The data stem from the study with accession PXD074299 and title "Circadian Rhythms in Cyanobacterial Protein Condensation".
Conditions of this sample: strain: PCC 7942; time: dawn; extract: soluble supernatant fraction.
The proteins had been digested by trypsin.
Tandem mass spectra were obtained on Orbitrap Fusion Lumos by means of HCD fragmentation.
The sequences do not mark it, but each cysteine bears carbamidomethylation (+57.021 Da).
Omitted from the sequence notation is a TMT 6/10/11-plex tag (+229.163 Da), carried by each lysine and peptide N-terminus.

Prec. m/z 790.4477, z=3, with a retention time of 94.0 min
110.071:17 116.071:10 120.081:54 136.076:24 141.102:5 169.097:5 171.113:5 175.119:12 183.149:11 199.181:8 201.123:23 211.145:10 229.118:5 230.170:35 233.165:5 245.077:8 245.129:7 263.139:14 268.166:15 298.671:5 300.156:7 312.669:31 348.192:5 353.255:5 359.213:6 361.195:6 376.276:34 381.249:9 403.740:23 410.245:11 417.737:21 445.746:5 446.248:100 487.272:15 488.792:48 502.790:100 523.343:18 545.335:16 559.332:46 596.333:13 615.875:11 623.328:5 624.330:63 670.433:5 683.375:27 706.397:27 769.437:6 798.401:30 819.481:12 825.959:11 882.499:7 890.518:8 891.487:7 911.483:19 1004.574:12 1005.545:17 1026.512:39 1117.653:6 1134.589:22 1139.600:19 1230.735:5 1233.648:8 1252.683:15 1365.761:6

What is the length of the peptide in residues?
The peptide has 16 residues.

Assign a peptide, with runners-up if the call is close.
1) EQHPLGLILIDIDCFK (confidence 0.99)

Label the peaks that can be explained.
110.071  imm. H
120.081  imm. F
171.113  internal LG
183.149  internal PL-CO
201.123  internal ID-CO
211.145  internal PL
229.118  internal ID
230.170  tag ion
268.166  internal PLG
312.669  b3^2
359.213  b1
361.195  b4^2
376.276  y1
381.249  internal PLGL
417.737  b5^2
446.248  b6^2
487.272  b2
502.790  b7^2
523.343  y2
559.332  b8^2
596.333  a3
615.875  b9^2
624.330  b3
683.375  y3
798.401  y4
891.487  b6
911.483  y5
1004.574  b7
1026.512  y6
1117.653  b8
1139.600  y7
1230.735  b9
1252.683  y8
1365.761  y9

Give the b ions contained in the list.
b1, b2, b3, b4, b5, b6, b7, b8 and b9.

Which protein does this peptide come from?
Diguanylate cyclase with GAF sensor (Synpcc7942_2096, Q31LE3), residues 519 to 534 (not unique: other genes encoding it, 1).

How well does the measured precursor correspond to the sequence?
Calculation gives m/z 790.4483, hence an error of -0.7 ppm.